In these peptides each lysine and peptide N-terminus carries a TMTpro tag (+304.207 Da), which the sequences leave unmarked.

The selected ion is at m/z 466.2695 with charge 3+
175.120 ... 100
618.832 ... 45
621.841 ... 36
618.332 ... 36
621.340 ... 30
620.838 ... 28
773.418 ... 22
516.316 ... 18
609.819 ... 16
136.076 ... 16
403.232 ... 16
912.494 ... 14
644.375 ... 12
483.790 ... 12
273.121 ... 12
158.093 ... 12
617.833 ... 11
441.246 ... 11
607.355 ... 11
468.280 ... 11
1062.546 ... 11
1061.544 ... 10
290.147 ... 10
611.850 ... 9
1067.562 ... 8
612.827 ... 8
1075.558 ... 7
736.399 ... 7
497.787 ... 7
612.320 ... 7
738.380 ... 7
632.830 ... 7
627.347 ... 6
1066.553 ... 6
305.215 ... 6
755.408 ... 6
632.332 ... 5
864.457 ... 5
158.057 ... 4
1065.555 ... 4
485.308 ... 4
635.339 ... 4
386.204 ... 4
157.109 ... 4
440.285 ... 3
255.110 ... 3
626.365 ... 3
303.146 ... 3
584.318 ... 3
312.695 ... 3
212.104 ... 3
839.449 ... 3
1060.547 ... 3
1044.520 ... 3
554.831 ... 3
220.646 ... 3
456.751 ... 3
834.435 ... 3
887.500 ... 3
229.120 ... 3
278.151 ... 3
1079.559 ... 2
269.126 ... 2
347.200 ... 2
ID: YREQLLDR [almost certain, 99%]
Elemental formula: C55[13C]7H102N16[15N]2O18
Calculated monoisotopic mass: 1395.7795 Da
Precursor error: +5.1 ppm
Matched intensity: 49%
Bonds covered: 7 of 7
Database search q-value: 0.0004
Source protein: Charged multivesicular body protein 6 (Chmp6, P0C0A3)
Taxon: Mus musculus
Neutral mass: 1395.787 Da
What each peak is:
136.076  Imm-Y
157.109  y1-H2O
158.093  y1-NH3
175.120  y1
229.120  internal-LD
273.121  y2-NH3
290.147  y2
305.215  intact tag
312.695  b2^2+
386.204  y3-NH3
403.232  y3
440.285  a1
441.246  b4^2+
456.751  y7-NH3^2+
468.280  b1
497.787  b5^2+
516.316  y4
607.355  b2-NH3
611.850  b7^2+
626.365  y5-H2O
627.347  y5-NH3
644.375  y5
736.399  b3-NH3
755.408  y6-H2O
773.418  y6
864.457  b4-NH3
912.494  y7-NH3

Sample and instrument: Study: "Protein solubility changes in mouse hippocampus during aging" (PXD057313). Sample organism: Mus musculus. Recorded for this sample: run type: fraction series; material: hippocampus; fraction: 34. For digestion, trypsin was used. Mass spectrometer Orbitrap Exploris 480, fragmentation HCD.